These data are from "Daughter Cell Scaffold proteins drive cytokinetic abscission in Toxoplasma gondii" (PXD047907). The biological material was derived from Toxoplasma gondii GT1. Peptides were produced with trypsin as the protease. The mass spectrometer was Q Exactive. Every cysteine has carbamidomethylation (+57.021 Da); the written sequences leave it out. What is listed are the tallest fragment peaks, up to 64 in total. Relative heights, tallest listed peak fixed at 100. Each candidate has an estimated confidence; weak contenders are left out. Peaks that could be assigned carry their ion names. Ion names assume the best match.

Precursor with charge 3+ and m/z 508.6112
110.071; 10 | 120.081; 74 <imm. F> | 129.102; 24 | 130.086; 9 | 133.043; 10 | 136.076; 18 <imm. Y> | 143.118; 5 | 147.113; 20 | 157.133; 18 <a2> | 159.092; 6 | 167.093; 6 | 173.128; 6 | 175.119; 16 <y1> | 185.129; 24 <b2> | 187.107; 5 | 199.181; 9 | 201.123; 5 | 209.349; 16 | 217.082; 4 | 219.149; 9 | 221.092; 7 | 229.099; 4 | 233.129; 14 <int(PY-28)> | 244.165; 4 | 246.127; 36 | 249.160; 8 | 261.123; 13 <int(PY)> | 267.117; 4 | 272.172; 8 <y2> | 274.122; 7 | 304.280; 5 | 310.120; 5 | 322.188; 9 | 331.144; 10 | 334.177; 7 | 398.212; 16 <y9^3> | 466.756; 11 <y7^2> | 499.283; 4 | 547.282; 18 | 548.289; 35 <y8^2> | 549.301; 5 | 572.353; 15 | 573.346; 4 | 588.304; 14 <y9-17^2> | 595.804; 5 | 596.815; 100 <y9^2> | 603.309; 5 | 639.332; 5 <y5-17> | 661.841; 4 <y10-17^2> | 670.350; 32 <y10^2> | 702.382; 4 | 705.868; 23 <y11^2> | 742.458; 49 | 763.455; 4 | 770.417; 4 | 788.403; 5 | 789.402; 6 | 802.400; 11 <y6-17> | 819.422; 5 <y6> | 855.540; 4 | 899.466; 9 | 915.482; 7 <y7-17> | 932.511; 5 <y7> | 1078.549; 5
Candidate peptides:
#1 IAFPYLYNNRPR	secure
Formula: C72H106N20O17
Monoisotopic mass: 1522.8045 Da
Mass error: +4.8 ppm
Share of listed intensity explained: 53%
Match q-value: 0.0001
Protein match: Pre-mRNA processing splicing factor PRP8 (TGGT1_231970, S7WJ21)
Organism: Toxoplasma gondii